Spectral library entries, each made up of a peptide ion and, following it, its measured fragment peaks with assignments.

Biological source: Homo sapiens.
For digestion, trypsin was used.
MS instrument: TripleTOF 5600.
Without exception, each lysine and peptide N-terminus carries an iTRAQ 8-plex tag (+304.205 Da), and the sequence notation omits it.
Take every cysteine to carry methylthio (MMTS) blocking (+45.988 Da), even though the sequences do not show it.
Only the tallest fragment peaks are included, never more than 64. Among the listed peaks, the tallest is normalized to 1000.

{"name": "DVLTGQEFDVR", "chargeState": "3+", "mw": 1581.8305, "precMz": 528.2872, "msms": {"141.094": 109, "142.101": 108, "143.105": 324, "145.104": 216, "147.112": 108, "158.085": 131, "166.099": 114, "175.118": [324, "y1"], "187.110": 129, "201.181": 299, "205.188": 108, "207.118": 194, "219.195": 195, "238.119": 108, "274.189": [706, "y2"], "304.220": 131, "305.212": [237, "whole tag"], "404.284": 259, "420.234": [1000, "b1"], "421.250": 88, "451.313": 574, "518.311": 240, "519.303": [780, "b2"], "522.357": 108, "536.273": [151, "y4"], "558.307": 86, "564.413": 113, "579.398": 86, "629.349": 86, "632.384": [233, "b3"], "646.372": 224, "665.332": [173, "y5"], "694.400": 129, "723.381": 65, "733.407": 87, "776.359": [135, "y6-NH3"], "788.452": 65, "793.374": [65, "y6"], "850.417": [129, "y7"], "864.477": 43, "866.473": 65, "883.493": 65, "893.515": 112, "901.552": 64, "902.544": 21, "934.395": 63, "935.414": 21, "951.468": [43, "y8"], "952.458": 129, "1030.561": 43, "1033.510": 43, "1259.723": 22, "1280.911": 22, "1286.788": 22, "1327.585": 22, "1341.701": 23}}
P(correct): 0.90

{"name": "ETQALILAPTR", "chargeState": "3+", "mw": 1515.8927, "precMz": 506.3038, "msms": {"101.073": 60, "141.097": 159, "143.103": 198, "145.106": 182, "147.067": 101, "147.110": 157, "157.105": 65, "158.087": 207, "159.103": 75, "160.091": 71, "162.096": 75, "163.100": 97, "169.133": 167, "173.127": 121, "175.120": [327, "y1"], "197.128": 148, "199.109": 75, "199.180": 79, "201.181": 198, "203.182": 114, "215.122": 87, "215.199": 231, "219.192": 176, "227.176": 79, "231.058": 66, "233.209": 86, "234.175": 65, "259.144": [92, "y2-NH3"], "305.210": 268, "305.211": [206, "whole tag"], "322.229": 67, "337.239": 185, "356.193": [239, "y3-NH3"], "364.246": 158, "368.226": 64, "373.219": [294, "y3"], "400.990": 153, "401.986": 474, "411.238": 102, "418.295": 198, "428.262": 349, "432.259": 71, "433.266": 1000, "434.256": [566, "b1"], "444.259": [354, "y4"], "451.307": 87, "466.274": 151, "517.294": [144, "b2-H2O"], "535.299": [112, "b2"], "541.348": 618, "546.350": 267, "557.340": [597, "y5"], "629.383": 374, "647.404": 102, "656.373": 212, "663.360": [338, "b3"], "670.424": [324, "y6"], "706.396": 78, "734.404": [436, "b4"], "771.398": 496, "783.515": [98, "y7"], "847.482": [335, "b5"], "854.547": [76, "y8"], "870.466": 150}}
P(correct): 0.99

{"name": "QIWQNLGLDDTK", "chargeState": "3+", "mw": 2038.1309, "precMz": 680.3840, "msms": {"130.064": 70, "141.102": 122, "143.111": 236, "145.108": 122, "147.112": 150, "149.118": 65, "159.092": [502, "W immonium"], "170.061": 78, "171.113": [79, "int. LG"], "175.115": 43, "187.087": 108, "197.130": 50, "200.136": 58, "201.182": 343, "203.184": 214, "204.111": 43, "205.193": 165, "211.109": 50, "215.123": 43, "219.194": 207, "221.198": 127, "223.202": 79, "225.105": 79, "226.083": 43, "228.134": [74, "int. NL"], "243.109": [79, "int. QN"], "285.161": 43, "286.148": 43, "298.121": 100, "305.207": 122, "315.146": [172, "int. WQ"], "322.233": 58, "334.187": 50, "339.171": 43, "405.268": [100, "a1"], "412.158": 43, "432.259": 50, "433.269": [1000, "b1"], "451.312": [430, "y1"], "487.772": 44, "518.367": [100, "a2"], "542.267": [57, "int. IWQN"], "545.345": 50, "546.351": [951, "b2"], "552.359": [339, "y2"], "553.375": 72, "667.394": [209, "y3"], "704.438": [86, "a3"], "731.446": 86, "732.425": [251, "b3"], "764.401": [57, "y4-H2O"], "782.417": [408, "y4"], "860.491": [243, "b4"], "861.481": 43, "895.506": [50, "y5"], "934.516": [53, "y6-H2O"], "952.519": [275, "y6"], "974.530": [329, "b5"], "975.555": 93, "1087.617": [136, "b6"], "1087.633": 57, "1144.680": 80, "1145.650": 43, "1359.743": 77}}
P(correct): 0.99